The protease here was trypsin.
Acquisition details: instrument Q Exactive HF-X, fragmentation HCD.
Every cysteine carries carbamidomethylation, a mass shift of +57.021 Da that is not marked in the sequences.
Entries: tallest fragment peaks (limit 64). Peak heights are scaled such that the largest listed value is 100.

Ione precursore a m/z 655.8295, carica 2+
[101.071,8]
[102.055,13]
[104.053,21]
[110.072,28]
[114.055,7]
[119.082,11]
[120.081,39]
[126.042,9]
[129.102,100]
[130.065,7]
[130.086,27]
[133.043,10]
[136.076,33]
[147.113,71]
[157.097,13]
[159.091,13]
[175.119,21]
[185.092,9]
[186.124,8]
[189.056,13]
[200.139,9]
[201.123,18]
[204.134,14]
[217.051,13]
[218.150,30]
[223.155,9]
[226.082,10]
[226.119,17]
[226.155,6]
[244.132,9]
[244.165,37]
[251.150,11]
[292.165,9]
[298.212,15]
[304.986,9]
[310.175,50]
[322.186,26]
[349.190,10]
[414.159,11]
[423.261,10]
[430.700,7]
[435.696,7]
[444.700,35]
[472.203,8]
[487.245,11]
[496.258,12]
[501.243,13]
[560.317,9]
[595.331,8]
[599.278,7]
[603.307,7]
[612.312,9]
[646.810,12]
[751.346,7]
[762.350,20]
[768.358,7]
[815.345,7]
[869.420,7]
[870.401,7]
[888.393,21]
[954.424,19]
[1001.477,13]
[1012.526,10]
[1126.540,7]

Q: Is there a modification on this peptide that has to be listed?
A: No, nothing to report.

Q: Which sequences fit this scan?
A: SPNDHTVHIYK
Assignment confidence: near certain

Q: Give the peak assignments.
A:
ion	m/z
immonium H	110.072
y1-18	129.102
y1-17	130.086
immonium Y	136.076
y1	147.113
a2	157.097
b2	185.092
y2-18	292.165
y2	310.175
b4	414.159
y3	423.261
b8-18^2	435.696
b8^2	444.700
b9^2	501.243
y4	560.317
y10-18^2	603.307
y10^2	612.312
b8	888.393
b9	1001.477
y8	1012.526

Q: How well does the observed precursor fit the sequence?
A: +2.2 ppm, based on a calculated m/z of 655.8280.

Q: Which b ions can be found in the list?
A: b2, b4, b8 and b9.